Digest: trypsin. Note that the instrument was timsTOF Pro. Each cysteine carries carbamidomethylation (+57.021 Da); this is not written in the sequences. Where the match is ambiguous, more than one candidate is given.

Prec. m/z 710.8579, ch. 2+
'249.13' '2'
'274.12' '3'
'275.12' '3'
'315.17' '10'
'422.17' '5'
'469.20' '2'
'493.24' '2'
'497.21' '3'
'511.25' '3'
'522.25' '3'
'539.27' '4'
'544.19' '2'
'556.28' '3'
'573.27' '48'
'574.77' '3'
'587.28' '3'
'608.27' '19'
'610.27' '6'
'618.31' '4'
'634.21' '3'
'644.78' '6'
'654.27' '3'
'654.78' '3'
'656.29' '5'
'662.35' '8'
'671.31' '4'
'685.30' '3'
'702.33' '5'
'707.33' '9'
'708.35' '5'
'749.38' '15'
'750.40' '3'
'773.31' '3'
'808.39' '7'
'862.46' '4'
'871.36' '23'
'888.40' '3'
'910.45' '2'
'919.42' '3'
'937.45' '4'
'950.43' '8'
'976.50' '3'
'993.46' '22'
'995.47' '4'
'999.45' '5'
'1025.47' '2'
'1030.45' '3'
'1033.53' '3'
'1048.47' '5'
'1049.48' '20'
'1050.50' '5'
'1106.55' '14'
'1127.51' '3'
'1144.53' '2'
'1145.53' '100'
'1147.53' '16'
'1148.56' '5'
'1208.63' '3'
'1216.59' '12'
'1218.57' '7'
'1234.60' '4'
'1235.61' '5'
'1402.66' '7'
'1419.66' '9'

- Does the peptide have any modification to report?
  No, none.

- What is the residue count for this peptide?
  Residue count: 13.

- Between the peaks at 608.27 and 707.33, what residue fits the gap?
  The gap equals 99.06 and corresponds to valine (V), which has a residue mass of 99.07.

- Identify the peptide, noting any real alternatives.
  SVQLGQTVSVDCK (0.99)

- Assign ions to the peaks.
  422.17 -> y3; 608.27 -> y5; 707.33 -> y6; 808.39 -> y7; 993.46 -> y9; 1106.55 -> y10; 1234.60 -> y11; 315.17 -> b3; 919.42 -> y8-17; 1216.59 -> y11-18; 1235.61 -> y11 isotope

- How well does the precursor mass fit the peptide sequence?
  From the calculated m/z, 710.8587, an error of -1.1 ppm follows.